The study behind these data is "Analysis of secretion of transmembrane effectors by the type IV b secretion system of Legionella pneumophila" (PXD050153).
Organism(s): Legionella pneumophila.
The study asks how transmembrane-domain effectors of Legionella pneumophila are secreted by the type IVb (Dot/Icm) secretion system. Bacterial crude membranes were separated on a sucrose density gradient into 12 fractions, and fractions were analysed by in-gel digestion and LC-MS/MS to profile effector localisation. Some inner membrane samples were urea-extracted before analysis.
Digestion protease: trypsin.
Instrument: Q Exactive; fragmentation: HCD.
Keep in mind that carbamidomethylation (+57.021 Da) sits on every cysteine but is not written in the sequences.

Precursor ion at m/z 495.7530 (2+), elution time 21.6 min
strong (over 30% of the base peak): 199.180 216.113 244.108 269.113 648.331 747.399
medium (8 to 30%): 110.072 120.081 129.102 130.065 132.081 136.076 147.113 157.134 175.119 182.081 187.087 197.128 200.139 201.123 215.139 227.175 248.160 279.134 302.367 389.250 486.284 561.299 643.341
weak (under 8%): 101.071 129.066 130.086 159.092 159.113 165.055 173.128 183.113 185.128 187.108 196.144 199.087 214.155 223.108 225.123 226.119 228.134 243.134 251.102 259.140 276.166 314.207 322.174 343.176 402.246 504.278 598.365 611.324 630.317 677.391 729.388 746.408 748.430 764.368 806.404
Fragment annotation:
* 175.119 = y1 +R
* 276.166 = y2 +T
* 389.250 = y3 +I
* 504.278 = y4 +D
* 561.299 = y5 +G
* 648.331 = y6 +S
* 747.399 = y7 +V
* 244.108 = b2 +GW
* 343.176 = b3 +V
* 259.140 = y2-NH3
* 630.317 = y6-H2O
* 729.388 = y7-H2O
* 216.113 = a2
* 159.113 = internal VS-CO
* 187.108 = internal VS
* 197.128 = internal IT-H2O
* 215.139 = internal IT
* 159.092 = imm. W
Match: GWVSGDITR
Posterior probability: 0.99
PTMs: none
Calculated monoisotopic mass: 989.4930 Da
Precursor mass error: -1.6 ppm
Backbone bonds with an ion: 7 of 8